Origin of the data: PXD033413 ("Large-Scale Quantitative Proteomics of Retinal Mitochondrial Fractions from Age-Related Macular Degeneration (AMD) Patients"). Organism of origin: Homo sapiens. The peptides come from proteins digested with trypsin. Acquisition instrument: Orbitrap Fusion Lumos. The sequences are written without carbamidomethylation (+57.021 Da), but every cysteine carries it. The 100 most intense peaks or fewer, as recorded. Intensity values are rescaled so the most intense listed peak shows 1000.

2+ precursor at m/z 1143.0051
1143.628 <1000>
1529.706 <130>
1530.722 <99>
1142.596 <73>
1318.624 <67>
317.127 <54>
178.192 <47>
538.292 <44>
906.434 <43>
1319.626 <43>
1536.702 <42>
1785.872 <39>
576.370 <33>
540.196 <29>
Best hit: MGQYEFPNPEWSEVSEEVK, probability 60%; or something unlisted, probability 40%
Marked peaks: 317.127 -> b3+, 906.434 -> y8+, 1318.624 -> y11+, 1319.626 -> y11+ isotope, 1529.706 -> y13+, 1530.722 -> y13+ isotope